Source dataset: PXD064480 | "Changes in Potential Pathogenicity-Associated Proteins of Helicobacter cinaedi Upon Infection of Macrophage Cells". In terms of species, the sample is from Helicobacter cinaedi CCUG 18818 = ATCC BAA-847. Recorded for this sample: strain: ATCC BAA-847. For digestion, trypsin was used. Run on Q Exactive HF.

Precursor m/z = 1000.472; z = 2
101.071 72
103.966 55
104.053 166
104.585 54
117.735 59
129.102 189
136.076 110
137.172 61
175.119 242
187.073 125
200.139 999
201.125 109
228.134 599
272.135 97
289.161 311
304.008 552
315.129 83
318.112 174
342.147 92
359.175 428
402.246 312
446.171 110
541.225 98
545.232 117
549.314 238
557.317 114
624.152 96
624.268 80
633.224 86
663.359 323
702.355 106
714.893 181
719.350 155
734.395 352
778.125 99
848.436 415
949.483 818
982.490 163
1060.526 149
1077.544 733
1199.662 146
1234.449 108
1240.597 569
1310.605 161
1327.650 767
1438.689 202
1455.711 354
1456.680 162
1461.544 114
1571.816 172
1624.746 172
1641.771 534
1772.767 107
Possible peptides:
1. NLMGEQSYQTNANFINR, 99%
Elemental formula: C84H130N26O29S; Theoretical neutral mass: 1998.9218 Da; Bonds covered: 14 of 16; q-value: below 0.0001; Organism: Helicobacter cinaedi
Peaks accounted for: 200.139: a(2); 949.483: y(8); 1327.650: y(11); 1077.544: y(9); 228.134: b(2); 1240.597: y(10); 1641.771: y(14); 359.175: b(3); 848.436: y(7); 1455.711: y(12); 734.395: y(6); 663.359: y(5); 402.246: y(3); 289.161: y(2); 175.119: y(1); 549.314: y(4); 318.112: internal MGE; 1624.746: y(14)-NH3; 104.053: immonium M; 1310.605: y(11)-NH3; 719.350: y(12)-H2O 2+; 1060.526: y(9)-NH3; 187.073: internal GE; 545.232: b(5); 446.171: internal MGEQ; 136.076: immonium Y; 272.135: y(2)-NH3; 342.147: b(3)-NH3; 315.129: internal GEQ; 101.071: immonium Q